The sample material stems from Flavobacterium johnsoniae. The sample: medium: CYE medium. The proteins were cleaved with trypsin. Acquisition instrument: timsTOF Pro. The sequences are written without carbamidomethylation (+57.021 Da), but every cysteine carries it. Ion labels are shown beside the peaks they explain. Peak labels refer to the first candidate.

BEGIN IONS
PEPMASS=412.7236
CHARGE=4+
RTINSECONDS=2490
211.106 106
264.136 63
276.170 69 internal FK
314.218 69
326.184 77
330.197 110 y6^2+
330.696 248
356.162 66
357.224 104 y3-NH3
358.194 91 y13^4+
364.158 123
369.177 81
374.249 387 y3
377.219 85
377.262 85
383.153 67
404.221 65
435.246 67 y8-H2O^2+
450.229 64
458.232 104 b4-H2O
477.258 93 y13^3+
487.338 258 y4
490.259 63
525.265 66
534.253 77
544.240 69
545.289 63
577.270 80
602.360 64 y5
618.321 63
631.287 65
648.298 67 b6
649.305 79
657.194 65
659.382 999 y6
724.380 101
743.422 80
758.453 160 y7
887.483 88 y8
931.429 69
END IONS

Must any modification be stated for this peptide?
Yes, it carries deamidation on N5.

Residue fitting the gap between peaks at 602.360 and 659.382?
Gap: 57.022 | Match: glycine (G) | Residue mass: 57.021

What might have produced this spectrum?
* AFKEN(deam)GIEVGDIAKR 0.90